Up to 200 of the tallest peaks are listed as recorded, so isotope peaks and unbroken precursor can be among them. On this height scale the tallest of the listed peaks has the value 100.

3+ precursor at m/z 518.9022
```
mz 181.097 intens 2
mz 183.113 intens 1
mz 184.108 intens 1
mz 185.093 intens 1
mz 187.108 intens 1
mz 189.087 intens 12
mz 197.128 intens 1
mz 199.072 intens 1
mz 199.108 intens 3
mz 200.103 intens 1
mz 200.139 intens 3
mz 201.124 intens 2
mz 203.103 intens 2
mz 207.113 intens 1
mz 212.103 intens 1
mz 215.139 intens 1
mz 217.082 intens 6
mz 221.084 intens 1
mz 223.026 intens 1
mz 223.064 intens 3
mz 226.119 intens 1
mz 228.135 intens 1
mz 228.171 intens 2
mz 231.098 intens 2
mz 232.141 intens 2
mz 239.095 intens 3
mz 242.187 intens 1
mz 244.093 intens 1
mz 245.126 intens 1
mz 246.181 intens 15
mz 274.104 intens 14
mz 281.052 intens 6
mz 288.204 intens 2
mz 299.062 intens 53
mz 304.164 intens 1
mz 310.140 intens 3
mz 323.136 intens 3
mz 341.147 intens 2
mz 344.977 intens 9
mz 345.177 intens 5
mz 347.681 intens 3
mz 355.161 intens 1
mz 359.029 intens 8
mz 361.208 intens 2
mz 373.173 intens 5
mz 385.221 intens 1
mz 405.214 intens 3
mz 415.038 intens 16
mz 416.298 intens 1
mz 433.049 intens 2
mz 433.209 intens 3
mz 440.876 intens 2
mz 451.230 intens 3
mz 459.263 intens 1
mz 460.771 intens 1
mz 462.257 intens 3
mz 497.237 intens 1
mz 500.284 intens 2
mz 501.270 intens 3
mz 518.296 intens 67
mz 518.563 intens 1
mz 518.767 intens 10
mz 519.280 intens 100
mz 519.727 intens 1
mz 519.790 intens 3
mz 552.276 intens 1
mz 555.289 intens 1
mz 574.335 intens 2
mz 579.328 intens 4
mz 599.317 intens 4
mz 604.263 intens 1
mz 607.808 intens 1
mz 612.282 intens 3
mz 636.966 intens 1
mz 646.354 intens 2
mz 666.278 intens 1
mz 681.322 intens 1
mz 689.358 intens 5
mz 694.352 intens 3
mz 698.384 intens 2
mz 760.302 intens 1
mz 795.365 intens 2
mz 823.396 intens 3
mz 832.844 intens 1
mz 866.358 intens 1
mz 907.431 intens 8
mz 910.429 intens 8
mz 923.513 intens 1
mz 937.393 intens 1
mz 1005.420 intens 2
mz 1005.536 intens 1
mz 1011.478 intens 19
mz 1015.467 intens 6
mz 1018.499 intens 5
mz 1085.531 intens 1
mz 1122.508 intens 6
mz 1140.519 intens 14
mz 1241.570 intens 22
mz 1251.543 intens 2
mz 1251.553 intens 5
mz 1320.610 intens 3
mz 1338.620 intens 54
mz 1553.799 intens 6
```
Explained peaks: y(2) (304.164), y(3) (451.230), y(3)++ (226.119), y(4) (579.328), y(5) (694.352), y(5)++ (347.681), y(6) (823.396), y(7) (910.429), y(8) (1011.478), y(9) (1140.519), y(10) (1241.570), y(11) (1338.620), b(2) (217.082), b(11) (1251.543), y(8)-H2O++ (497.237), y(9)-H2O (1122.508), y(10)-H2O++ (612.282), y(11)-H2O (1320.610), b(2)-H2O (199.072), a(2) (189.087), internal EDK-H2O (355.161), internal EDK (373.173), internal KFE (405.214)
Top candidate: DTPTETSEDKFER
How sure: 99%
PTMs: none
Molecular formula: C64H99N17O28
Monoisotopic mass: 1553.6845 Da
Precursor error: +0.1 ppm
Cleavages seen: 10 of 12
Neutral mass: 1553.685 Da
Residues the ladder does not order: D1-T2, E12-R13

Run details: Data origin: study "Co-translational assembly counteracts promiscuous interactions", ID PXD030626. Taxon: Saccharomyces cerevisiae. Conditions of this sample: material: affinity pull-down eluate. Peptides were produced with trypsin as the protease. The experiment used Orbitrap Fusion Lumos as its mass spectrometer. Fragments with a clear isotope pattern were recalculated as singly charged ions.